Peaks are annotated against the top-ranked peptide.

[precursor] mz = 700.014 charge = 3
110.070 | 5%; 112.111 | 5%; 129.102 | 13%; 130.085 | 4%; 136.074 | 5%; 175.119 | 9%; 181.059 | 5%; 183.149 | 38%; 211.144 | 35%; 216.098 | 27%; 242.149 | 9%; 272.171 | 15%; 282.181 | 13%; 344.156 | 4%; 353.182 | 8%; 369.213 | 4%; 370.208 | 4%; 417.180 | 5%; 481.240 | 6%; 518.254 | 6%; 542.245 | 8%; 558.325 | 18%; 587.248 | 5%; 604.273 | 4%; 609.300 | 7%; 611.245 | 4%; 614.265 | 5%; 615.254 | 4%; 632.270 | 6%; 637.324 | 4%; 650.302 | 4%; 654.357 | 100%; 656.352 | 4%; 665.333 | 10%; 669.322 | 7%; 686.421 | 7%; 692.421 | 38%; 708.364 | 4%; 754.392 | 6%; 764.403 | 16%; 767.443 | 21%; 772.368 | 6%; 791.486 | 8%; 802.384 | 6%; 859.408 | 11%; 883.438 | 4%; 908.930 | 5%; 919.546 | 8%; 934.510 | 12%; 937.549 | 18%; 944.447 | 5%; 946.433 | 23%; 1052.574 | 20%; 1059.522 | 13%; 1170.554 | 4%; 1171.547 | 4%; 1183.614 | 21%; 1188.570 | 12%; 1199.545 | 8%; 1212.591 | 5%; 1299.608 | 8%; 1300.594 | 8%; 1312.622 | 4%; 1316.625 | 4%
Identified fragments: y4 (518.25), y5 (665.33), y6 (802.38), y7 (859.41), y8 (946.43), y9 (1059.52), y10 (1188.57), y11 (1316.63), y14 2+ (772.37), y17 2+ (908.93), y18 2+ (944.45), b2 (211.14), b3 (282.18), b4 (369.21), b8 (669.32), y1-H2O (129.10), y1-NH3 (130.09), y10-H2O (1170.55), y10-NH3 (1171.55), y11-NH3 (1299.61), y11-NH3 2+ (650.30), b9-H2O (764.40), a1 (112.11), a2 (183.15), int. ASG (216.10), imm(H) (110.07)
Interpretation: [Delta:H(2)C(2)]-LAASGEGGLQELSGHFENQK 0.85
Modifications: an acetaldehyde adduct on the N-terminus
Theoretical neutral mass: 2097.0127 Da
Explained intensity: 40%
Backbone bonds with an ion: 13 of 19
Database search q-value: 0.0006

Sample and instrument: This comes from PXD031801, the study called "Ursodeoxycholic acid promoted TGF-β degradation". The biological material was derived from Mus musculus. Protease for the digest: trypsin. Peptides were fragmented with HCD and the spectra were recorded on Orbitrap Fusion Lumos.